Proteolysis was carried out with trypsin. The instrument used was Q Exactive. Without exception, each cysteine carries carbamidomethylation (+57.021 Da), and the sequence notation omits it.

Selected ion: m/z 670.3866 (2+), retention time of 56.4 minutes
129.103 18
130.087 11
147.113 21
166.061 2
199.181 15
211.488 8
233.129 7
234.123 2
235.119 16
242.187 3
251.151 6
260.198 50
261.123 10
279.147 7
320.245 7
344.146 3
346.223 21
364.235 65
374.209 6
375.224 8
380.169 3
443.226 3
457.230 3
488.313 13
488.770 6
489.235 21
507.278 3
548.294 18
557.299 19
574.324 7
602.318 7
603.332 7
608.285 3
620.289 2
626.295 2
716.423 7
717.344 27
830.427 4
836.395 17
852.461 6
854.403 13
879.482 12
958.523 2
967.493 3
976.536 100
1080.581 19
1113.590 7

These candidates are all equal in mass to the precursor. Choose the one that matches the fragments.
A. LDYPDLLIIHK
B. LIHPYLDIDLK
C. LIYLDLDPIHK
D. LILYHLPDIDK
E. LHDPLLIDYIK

Answer: B
The b and y ions that match come to 4 for A, 14 for B, 3 for C, 4 for D and 4 for E.

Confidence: 0.99
Ion assignments:
129.103,y1-H2O
130.087,y1-NH3
147.113,y1
199.181,a2
233.129,internal PY-CO
235.119,internal HP
242.187,y2-H2O
251.151,internal IH
260.198,y2
261.123,internal PY
344.146,internal DID
346.223,b3-H2O
364.235,b3
374.209,internal PYL
375.224,y3
457.230,internal LDID
488.313,y4
488.770,y8^2
489.235,internal PYLD
548.294,y9-H2O^2
557.299,y9^2
602.318,internal PYLDI
603.332,y5
716.423,y6
717.344,internal PYLDID
852.461,b7
879.482,y7
958.523,y8-H2O
976.536,y8
1080.581,b9
1113.590,y9